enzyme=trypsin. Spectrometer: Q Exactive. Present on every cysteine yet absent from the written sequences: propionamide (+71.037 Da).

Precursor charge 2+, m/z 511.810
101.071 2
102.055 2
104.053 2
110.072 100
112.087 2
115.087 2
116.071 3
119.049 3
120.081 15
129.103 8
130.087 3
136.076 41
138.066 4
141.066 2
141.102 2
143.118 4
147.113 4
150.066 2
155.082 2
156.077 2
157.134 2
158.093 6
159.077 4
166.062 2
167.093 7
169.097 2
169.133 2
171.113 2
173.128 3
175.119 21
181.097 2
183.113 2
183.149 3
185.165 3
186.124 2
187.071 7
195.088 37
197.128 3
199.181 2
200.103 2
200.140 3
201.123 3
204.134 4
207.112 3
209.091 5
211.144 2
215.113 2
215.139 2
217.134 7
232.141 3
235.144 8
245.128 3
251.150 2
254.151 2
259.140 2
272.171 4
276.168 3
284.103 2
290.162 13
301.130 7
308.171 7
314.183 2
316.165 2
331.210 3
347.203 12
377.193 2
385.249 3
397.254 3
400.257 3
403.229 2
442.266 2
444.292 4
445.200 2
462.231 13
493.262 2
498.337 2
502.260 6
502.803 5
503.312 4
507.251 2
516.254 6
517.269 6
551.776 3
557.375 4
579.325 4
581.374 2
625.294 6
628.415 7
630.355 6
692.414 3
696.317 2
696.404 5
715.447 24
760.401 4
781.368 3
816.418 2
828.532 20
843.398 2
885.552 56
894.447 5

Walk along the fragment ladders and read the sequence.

The precursor ion at m/z 511.810 carries charge 2+, so its neutral mass is 1021.605 Da.

The y ions, taken from the C-terminus, build up from water plus a proton (19.018):
y1 175.119: +156.101 = R
y2 232.141: +57.022 = G
y3 331.210: +99.069 = V
y4 444.292: +113.082 = L/I
y5 557.375: +113.083 = L/I
y6 628.415: +71.040 = A
y7 715.447: +87.032 = S
y8 828.532: +113.085 = L/I
y9 885.552: +57.020 = G
From the last y ion up to MH+: 137.06 = H

Here is the b series, read from the N-terminus and starting from a proton (1.007):
b2 195.088: +194.081 = a mass that would fit G + H
b3 308.171: +113.083 = L/I
b? 579.325: +271.154 = a gap that this step does not resolve
b? 692.414: +113.089 = L/I
Last b -> MH+ - H2O (whole peptide): 312.19 = a mass that would fit R + R

The matching peptide is HGLSALLVGR; 1021.603 Da is its calculated mass. The steps do not tell L from I, so the letters chosen there are not shown by the ladders.

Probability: 0.99
Ion assignments: immonium H at 110.07, y9 at 885.55, b2 at 195.09, y7 at 715.45, y1 at 175.12, y8 at 828.53, a2 at 167.09, y6 at 628.42, b3 at 308.17, y1-NH3 at 158.09, prec-H2O²⁺ at 502.80, internal SA at 159.08, y5 at 557.38, b6 at 579.33, y4 at 444.29, internal GL-CO at 143.12, b7 at 692.41, internal LS-CO at 173.13, y2 at 232.14, internal LS at 201.12, y3 at 331.21, immonium R-NH3 at 112.09, internal LS-H2O at 183.11, y2-NH3 at 215.11, b4-H2O at 377.19, internal SA-H2O at 141.07, internal GL at 171.11, y3-NH3 at 314.18
Probable second peptide in the scan: YHTHIELHAPFAYDATR (4+), giving y2 at 276.17, b2 at 301.13, y3 at 347.20, y4 at 462.23, y5 at 625.29, b6 at 781.37, y7 at 843.40, b7 at 894.45